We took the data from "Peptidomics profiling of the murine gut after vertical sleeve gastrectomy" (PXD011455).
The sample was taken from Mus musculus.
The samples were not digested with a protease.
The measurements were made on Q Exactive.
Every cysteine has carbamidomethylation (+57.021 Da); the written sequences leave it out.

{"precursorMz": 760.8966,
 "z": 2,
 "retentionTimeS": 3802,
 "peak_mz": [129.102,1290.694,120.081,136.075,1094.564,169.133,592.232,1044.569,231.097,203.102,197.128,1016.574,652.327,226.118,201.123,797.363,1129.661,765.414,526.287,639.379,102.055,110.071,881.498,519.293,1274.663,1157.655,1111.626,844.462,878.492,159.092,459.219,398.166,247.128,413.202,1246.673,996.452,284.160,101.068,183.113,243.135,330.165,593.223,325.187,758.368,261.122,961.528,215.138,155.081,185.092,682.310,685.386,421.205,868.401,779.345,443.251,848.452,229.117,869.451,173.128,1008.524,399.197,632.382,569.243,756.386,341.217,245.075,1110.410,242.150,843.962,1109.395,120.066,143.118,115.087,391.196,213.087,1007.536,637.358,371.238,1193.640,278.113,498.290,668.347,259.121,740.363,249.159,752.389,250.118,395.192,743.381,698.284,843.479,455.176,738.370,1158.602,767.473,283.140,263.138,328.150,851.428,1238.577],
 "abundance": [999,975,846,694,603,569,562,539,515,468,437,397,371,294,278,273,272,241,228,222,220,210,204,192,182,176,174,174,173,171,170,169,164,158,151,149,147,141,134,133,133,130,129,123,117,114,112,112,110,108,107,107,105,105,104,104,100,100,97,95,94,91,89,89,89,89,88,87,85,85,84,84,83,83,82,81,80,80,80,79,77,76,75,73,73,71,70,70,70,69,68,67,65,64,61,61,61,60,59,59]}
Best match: TEPVSELLKNYLD
Match probability: 99%
Runners-up: n/a
Molecular formula: C68H109N15O24
Calculated monoisotopic mass: 1519.7770 Da
Bonds covered: 8 of 12
Source protein: Cathepsin D (Ctsd, P18242)
Order not fixed by the main ion series: T1-E2, K9-Y11, L12-D13
Peak labels: {"imm(E)": 102.055, "imm(Y)": 136.075, "a2": 203.102, "b2-H2O": 213.087, "y2-H2O": 229.117, "b2": 231.097, "y2": 247.128, "internal PVS": 284.160, "b3": 328.150, "internal SEL": 330.165, "internal NYL": 391.196, "internal EPVS": 413.202, "internal SELL": 443.251, "internal LKNY": 519.293, "internal PVSEL": 526.287, "y5": 652.327, "b7-H2O": 738.370, "prec-NH3²⁺": 752.389, "b7": 756.386, "y6": 765.414, "b8": 869.451, "y7": 878.492, "y8": 1007.536, "y9": 1094.564, "y10": 1193.640, "a11": 1246.673, "b11": 1274.663, "y11": 1290.694}